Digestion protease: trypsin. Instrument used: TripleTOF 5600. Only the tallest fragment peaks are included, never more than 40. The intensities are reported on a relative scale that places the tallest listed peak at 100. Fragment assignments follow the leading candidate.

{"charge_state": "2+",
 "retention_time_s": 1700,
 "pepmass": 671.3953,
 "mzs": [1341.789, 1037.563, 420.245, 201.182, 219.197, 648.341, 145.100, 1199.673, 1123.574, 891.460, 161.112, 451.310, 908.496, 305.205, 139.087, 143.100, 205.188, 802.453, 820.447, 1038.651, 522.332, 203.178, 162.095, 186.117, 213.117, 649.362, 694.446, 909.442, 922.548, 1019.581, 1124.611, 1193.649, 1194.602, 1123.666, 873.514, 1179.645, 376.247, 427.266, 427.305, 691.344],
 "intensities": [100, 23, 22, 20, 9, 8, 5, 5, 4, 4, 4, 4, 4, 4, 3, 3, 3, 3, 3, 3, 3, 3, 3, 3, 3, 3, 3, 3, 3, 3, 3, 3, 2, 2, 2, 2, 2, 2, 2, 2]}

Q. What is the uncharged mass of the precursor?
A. Neutral mass = 2 × (m/z − 1.00728) = 1340.776 Da.

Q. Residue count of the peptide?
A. Number of residues: 7.

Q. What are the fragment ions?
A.
* 451.310 = y1+ +K(itraq8)
* 694.446 = y4+ +TAA
* 922.548 = y6+ +ID
* 420.245 = b1+ +(itraq8)-D
* 648.341 = b3+ +ID
* 820.447 = b5+ +TA
* 891.460 = b6+ +A

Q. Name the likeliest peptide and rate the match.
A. (itraq8)-DIDTAAK(itraq8)
Match probability: 0.90